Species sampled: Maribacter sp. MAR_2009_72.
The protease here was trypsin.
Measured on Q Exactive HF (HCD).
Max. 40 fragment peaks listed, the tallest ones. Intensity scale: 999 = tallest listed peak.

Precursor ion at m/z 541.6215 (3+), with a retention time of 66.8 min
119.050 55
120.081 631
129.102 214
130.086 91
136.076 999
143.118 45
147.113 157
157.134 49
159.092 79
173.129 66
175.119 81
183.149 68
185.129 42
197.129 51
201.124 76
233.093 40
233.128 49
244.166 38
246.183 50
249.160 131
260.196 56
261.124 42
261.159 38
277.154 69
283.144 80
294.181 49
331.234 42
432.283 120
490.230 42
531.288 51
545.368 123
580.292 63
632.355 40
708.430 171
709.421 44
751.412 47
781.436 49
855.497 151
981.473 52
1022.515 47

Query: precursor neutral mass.
The value is 1621.843 Da, the product of (m/z − 1.00728) and 3.

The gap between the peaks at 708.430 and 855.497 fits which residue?
gap=147.067; residue=phenylalanine (F); residue mass=147.068

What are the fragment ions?
147.113 → y1 +K
260.196 → y2 +L
331.234 → y3 +A
432.283 → y4 +T
545.368 → y5 +L
708.430 → y6 +Y
855.497 → y7 +F
277.154 → b2 +IY
129.102 → y1-H2O
130.086 → y1-NH3
490.230 → b5-H2O
249.160 → a2
157.134 → int. AL-CO
185.129 → int. AL
233.128 → int. PY-CO
261.124 → int. PY
120.081 → F immonium
136.076 → Y immonium

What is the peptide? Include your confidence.
IYGSSPYFYLTALK [99%]

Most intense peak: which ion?
What appears at m/z 136.076 is Y immonium, namely the immonium ion of tyrosine.

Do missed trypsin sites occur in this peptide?
No, none.

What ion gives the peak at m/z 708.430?
You are looking at y6 at m/z 708.430, which corresponds to the last 6 residues (YLTALK), charge 1+.

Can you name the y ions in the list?
y1, y2, y3, y4, y5, y6 and y7.